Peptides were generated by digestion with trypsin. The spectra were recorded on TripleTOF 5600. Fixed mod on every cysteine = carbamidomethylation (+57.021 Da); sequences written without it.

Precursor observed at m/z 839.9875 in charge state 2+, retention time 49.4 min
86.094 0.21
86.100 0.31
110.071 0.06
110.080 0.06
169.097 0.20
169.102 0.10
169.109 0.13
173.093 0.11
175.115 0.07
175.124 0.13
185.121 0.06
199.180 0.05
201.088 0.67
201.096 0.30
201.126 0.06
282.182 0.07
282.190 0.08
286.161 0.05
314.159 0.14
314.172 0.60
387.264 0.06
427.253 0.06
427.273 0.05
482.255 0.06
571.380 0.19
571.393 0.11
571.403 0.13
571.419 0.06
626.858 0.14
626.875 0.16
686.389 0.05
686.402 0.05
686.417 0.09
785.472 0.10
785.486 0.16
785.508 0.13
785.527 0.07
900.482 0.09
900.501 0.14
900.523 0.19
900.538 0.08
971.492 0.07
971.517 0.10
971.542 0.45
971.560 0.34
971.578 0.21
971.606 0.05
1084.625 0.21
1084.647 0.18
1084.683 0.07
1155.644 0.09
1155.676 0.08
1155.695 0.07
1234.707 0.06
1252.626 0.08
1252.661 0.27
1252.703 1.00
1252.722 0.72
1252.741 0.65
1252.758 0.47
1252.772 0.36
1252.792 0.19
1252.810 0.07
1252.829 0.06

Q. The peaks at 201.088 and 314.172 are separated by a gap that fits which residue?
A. That is a gap of 113.084, so it matches leucine or isoleucine (L/I) (residue mass 113.084).

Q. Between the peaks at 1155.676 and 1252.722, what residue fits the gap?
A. A difference of 97.046 is observed; it matches proline (P), residue mass 97.053.

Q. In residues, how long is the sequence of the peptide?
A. 16 residues long.

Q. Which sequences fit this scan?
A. AELLPAIADVDAILVR
Confidence: high, 99%

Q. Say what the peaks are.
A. 86.094 is imm. L/I, 173.093 is a2, 201.088 is b2, 282.182 is int(LPA), 314.172 is b3, 387.264 is y3, 427.253 is b4, 571.393 is y5, 626.875 is y12++, 686.417 is y6, 785.486 is y7, 900.523 is y8, 971.560 is y9, 1084.647 is y10, 1155.676 is y11, 1234.707 is y12-H2O, 1252.722 is y12

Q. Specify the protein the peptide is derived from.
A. D-3-phosphoglycerate dehydrogenase (SGL43_00231, A0ABM9GPF3), residues 36 to 51; the same sequence is also encoded elsewhere (other genes: 1).

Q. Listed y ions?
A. y3, y5, y6, y7, y8, y9, y10, y11 and y12.